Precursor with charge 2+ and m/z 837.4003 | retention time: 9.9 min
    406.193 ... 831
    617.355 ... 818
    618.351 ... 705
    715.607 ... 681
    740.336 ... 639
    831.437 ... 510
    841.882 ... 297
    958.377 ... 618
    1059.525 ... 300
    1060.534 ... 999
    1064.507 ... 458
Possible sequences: {"[+42.0106]-ADAESVDNNVVIEEK": "60%"}
Neutral mass: 1672.786 Da
Peak labels:
    406.193 ... 831 (?)
    617.355 ... 818 (y5)
    618.351 ... 705 (?)
    715.607 ... 681 (?)
    740.336 ... 639 (?)
    831.437 ... 510 (?)
    841.882 ... 297 (?)
    958.377 ... 618 (b9)
    1059.525 ... 300 (y9)
    1060.534 ... 999 (?)
    1064.507 ... 458 (?)

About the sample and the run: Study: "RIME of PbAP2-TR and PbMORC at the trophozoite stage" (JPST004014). Sample from Plasmodium berghei. The sample: material: parasites from infected mouse whole blood; time: 12 h post infection (trophozoite stage); extract: anti-GFP chromatin immunoprecipitation (RIME). Proteins were subjected to digestion with trypsin.